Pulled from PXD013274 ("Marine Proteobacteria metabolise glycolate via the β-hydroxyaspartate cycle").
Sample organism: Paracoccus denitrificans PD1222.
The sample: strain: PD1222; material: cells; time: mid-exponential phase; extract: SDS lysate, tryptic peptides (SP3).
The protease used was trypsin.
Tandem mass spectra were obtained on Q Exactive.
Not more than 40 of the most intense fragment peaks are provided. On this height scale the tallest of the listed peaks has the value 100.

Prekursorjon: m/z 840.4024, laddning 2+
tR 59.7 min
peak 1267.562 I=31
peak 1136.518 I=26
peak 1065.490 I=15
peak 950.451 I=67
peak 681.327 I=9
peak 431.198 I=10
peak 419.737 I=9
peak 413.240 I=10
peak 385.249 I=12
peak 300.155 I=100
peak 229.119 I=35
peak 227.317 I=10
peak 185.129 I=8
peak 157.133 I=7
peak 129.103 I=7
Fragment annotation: [(300.16, "b3"), (950.45, "y9"), (229.12, "b2"), (1267.56, "y12"), (1136.52, "y11"), (1065.49, "y10"), (413.24, "b4"), (431.20, "int. DAIM"), (681.33, "y6"), (185.13, "int. AI"), (129.10, "y1-H2O"), (157.13, "int. AI-CO")]
ID: LDAIMADPATYGDAQK (confidence 90%)
Modifications: none | Elemental formula: C72H114N18O26S | Theoretical neutral mass: 1678.7872 Da | Protein's organism: Paracoccus denitrificans | Observed mass: 1678.790 Da | Residues the ladder does not order: L1-D2, P8-T10, Y11-K16